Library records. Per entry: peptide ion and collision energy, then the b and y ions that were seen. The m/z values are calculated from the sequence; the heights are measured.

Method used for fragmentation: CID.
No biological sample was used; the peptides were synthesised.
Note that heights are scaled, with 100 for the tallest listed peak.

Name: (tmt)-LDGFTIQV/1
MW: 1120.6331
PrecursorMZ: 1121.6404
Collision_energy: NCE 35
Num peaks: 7
343.2543 4 b1
458.2812 45 b2
515.3027 10 b3
662.3711 32 b4
763.4188 62 b5
876.5028 83 b6
1004.5614 100 b7

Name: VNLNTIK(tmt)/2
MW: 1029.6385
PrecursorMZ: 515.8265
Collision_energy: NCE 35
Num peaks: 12
214.1186 18 b2
327.2027 13 b3
376.2757 100 y1
409.2709 15 y5 2+
441.2456 14 b4
466.2923 5 y6 2+
489.3598 53 y2
542.2933 16 b5
590.4075 27 y3
655.3774 33 b6
704.4504 32 y4
817.5345 16 y5

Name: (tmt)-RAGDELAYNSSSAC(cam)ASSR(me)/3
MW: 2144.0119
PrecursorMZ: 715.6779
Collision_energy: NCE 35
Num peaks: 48
276.1666 2 y2
297.6368 3 y5 2+
315.1821 68 b4 2+
363.1987 9 y3
376.6714 1 y7 2+
379.7034 28 b5 2+
386.2713 8 b1
434.2358 18 y4
436.2454 28 b6 2+
457.3084 11 b2
463.7035 4 y9 2+
471.7639 73 b7 2+
514.3299 3 b3
520.7249 1 y10 2+
553.2956 66 b8 2+
594.2664 42 y5
602.2566 15 y11 2+
610.3171 100 b9 2+
629.3568 20 b4
637.7751 3 y12 2+
653.8331 42 b10 2+
665.3035 40 y6
694.3171 63 y13 2+
697.3491 36 b11 2+
740.8651 14 b12 2+
752.3356 60 y7
758.3994 9 b5
776.3837 18 b13 2+
816.3519 2 y15 2+
839.3676 59 y8
844.8627 1 y16 2+
856.3990 22 b14 2+
871.4835 14 b6
880.3812 3 y17 2+
891.9175 7 b15 2+
926.3996 66 y9
935.4336 11 b16 2+
942.5206 38 b7
978.9496 11 b17 2+
1040.4425 44 y10
1105.5840 13 b8
1203.5059 15 y11
1219.6268 6 b9
1274.5430 6 y12
1306.6589 2 b10
1387.6271 5 y13
1516.6697 11 y14
1551.7600 1 b13

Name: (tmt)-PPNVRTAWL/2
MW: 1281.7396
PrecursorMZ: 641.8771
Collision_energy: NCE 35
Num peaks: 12
318.1812 13 y2
397.2477 35 b5 2+
430.2429 35 y7 2+
447.7716 17 b6 2+
483.2901 43 b7 2+
538.3187 35 b3
576.3298 100 b8 2+
745.4355 9 y6
793.4882 4 b5
859.4785 17 y7
956.5312 78 y8
965.5730 22 b7

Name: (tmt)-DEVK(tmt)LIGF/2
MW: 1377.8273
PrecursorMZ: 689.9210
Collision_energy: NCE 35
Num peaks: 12
345.1971 10 b1
465.7867 32 b4 2+
474.2397 13 b2
522.3287 94 b5 2+
573.3082 5 b3
578.8707 100 b6 2+
607.3815 30 b7 2+
806.5338 9 y5
905.6022 13 y6
930.5660 2 b4
1034.6448 11 y7
1043.6501 2 b5

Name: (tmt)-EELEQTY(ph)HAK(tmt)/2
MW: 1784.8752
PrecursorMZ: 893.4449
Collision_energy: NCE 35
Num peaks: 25
359.2128 25 b1
376.2757 100 y1
447.3128 29 y2
464.7282 3 y5 2+
488.2554 41 b2
528.7575 7 y6 2+
584.3718 39 y3
593.2787 8 y7 2+
601.3395 44 b3
649.8208 9 y8 2+
670.2921 13 b8 2+
705.8106 13 b9 2+
714.3421 13 y9 2+
730.3821 73 b4
827.4014 70 y4
858.4406 84 b5
928.4491 32 y5
959.4883 23 b6
1056.5077 7 y6
1185.5503 18 y7
1202.5179 16 b7
1298.6343 25 y8
1339.5769 21 b8
1410.6140 37 b9
1427.6769 10 y9

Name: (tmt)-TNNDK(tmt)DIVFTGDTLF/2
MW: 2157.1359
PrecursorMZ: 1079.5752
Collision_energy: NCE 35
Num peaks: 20
559.3038 2 b3
630.3535 12 b7 2+
674.3307 24 b4
679.8876 26 b8 2+
753.4219 18 b9 2+
800.3825 4 y7
803.9457 7 b10 2+
832.4564 7 b11 2+
889.9699 100 b12 2+
899.4509 2 y8
914.4700 30 y14 2+
940.4937 46 b13 2+
997.0358 48 b14 2+
1012.5350 1 y9
1031.5886 5 b5
1146.6155 19 b6
1259.6996 5 b7
1358.7679 16 b8
1484.8198 11 y11
1505.8364 7 b9

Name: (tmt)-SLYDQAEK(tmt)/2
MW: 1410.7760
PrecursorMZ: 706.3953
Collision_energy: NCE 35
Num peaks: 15
317.2022 52 b1
376.2757 77 y1
430.2863 58 b2
491.7558 6 y6 2+
505.3183 39 y2
548.2978 13 y7 2+
576.3555 61 y3
593.3496 100 b3
708.3766 10 b4
819.4410 65 y5
836.4351 29 b5
907.4723 26 b6
982.5043 61 y6
1036.5149 45 b7
1095.5884 26 y7

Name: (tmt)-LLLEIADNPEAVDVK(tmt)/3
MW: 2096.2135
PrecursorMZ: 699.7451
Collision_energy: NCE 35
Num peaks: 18
343.2543 6 b1
376.2757 100 y1
456.3383 7 b2
475.3441 28 y2
493.7896 28 y7 2+
550.8111 2 y8 2+
569.4224 11 b3
590.3711 55 y3
608.3246 4 y9 2+
643.8431 5 y10 2+
689.4395 19 y4
760.4766 9 y5
811.5491 20 b5
882.5862 7 b6
889.5192 8 y6
986.5720 5 y7
997.6131 6 b7
1111.6560 28 b8

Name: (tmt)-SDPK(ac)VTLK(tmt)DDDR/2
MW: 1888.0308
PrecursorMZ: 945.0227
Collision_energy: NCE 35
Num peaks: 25
290.1459 7 y2
317.2022 3 b1
405.1729 7 y3
432.2292 41 b2
520.1998 1 y4
546.2983 5 y7 2+
680.8853 1 y9 2+
685.4264 1 b8 2+
699.3875 5 b4
729.4117 100 y10 2+
742.9399 3 b9 2+
786.9252 2 y11 2+
798.4559 5 b5
800.4534 4 b10 2+
857.9668 9 b11 2+
877.4577 3 y5
899.5035 2 b6
990.5417 2 y6
1091.5895 6 y7
1190.6578 3 y8
1369.8456 2 b8
1457.8162 37 y10
1484.8724 9 b9
1599.8994 14 b10
1714.9264 11 b11

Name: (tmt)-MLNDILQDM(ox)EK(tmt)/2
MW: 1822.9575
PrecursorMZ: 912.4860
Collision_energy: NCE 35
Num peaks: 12
361.2107 12 b1
376.2757 12 y1
588.3377 62 b3
652.3537 50 y3
703.3646 100 b4
816.4487 38 b5
895.4393 12 y5
929.5328 12 b6
1008.5233 12 y6
1057.5913 38 b7
1121.6074 38 y7
1172.6183 75 b8

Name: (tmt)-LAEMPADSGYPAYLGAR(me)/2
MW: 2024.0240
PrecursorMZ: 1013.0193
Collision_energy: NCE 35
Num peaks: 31
343.2543 9 b1
414.2914 14 b2
430.2773 1 y4
543.3340 62 b3
593.3406 2 y5
664.3777 1 y6
674.3745 48 b4
676.3357 3 y13 2+
741.8559 2 y14 2+
761.4304 18 y7
771.4272 3 b5
841.8958 4 y16 2+
842.4644 8 b6
924.4938 5 y8
957.4913 73 b7
981.5153 48 y9
1044.5233 5 b8
1068.5472 100 y10
1101.5448 7 b9
1183.5742 8 y11
1254.6113 6 y12
1264.6082 26 b10
1351.6641 100 y13
1432.6980 4 b12
1482.7046 30 y14
1595.7614 3 b13
1611.7472 9 y15
1682.7843 15 y16
1708.8453 2 b14
1765.8668 2 b15
1836.9039 5 b16

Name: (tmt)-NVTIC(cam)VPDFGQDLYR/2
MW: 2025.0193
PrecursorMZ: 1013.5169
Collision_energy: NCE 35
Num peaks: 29
338.1823 3 y2
344.2131 9 b1
443.2816 15 b2
449.7245 2 y7 2+
451.2664 19 y3
507.2380 2 y8 2+
544.3292 21 b3
555.7643 1 y9 2+
566.2933 4 y4
657.4133 31 b4
685.3139 1 y11 2+
694.3519 2 y5
751.3734 3 y6
817.4440 30 b5
898.4418 100 y7
916.5123 30 b6
1110.5215 60 y9
1128.5920 32 b8
1209.5898 13 y10
1275.6605 3 b9
1332.6819 2 b10
1369.6205 28 y11
1460.7405 2 b11
1482.7046 5 y12
1575.7675 7 b12
1583.7522 21 y13
1682.8207 4 y14
1688.8516 2 b13
1851.9148 6 b14